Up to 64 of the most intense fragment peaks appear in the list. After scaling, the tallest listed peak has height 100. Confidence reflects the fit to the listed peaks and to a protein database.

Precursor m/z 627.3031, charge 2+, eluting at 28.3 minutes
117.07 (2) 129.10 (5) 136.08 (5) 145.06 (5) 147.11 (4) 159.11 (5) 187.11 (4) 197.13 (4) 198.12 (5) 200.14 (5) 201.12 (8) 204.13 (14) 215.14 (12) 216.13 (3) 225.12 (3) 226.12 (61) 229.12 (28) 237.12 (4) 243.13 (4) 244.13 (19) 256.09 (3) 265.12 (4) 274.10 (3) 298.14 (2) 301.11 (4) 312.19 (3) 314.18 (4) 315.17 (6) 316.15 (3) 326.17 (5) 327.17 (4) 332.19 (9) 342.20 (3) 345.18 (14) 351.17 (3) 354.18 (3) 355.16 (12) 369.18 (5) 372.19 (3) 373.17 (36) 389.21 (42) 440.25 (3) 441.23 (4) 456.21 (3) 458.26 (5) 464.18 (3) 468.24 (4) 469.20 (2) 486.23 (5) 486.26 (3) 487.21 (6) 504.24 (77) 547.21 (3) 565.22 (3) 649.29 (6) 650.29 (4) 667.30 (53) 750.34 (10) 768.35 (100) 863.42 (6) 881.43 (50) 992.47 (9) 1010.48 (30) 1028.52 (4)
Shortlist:
* GSVEITYN[Deamidated]GQGK | 99%
Calculated monoisotopic mass: 1252.5935 Da
Precursor error: -1.5 ppm
Precursor neutral mass: 1252.592 Da
What each peak is:
147.11  y1
204.13  y2
332.19  y3
389.21  y4
504.24  y5
667.30  y6
768.35  y7
881.43  y8
1010.48  y9
145.06  b2
244.13  b3
373.17  b4
486.26  b5
129.10  y1-18
187.11  y2-17
314.18  y3-18
315.17  y3-17
372.19  y4-17
487.21  y5-17
750.34  y7-18
863.42  y8-18
992.47  y9-18
226.12  b3-18
355.16  b4-18
468.24  b5-18
117.07  a2
216.13  a3
345.18  a4
458.26  a5
197.13  internal IT-18
201.12  internal VE-28
215.14  internal IT
225.12  internal EI-18
229.12  internal VE
237.12  internal TY-28
243.13  internal EI
265.12  internal TY
298.14  internal SVE-18
301.11  internal N[Deamidated]GQ
316.15  internal SVE
342.20  internal VEI
464.18  internal YN[Deamidated]GQ
136.08  imm Y

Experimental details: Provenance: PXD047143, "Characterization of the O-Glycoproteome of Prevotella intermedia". Material from Prevotella intermedia ATCC 25611 = DSM 20706 was analysed. Experimental condition: strain: ATCC 25611. Enzymatic digestion was performed using trypsin. Mass spectrometer used: Orbitrap Fusion Lumos.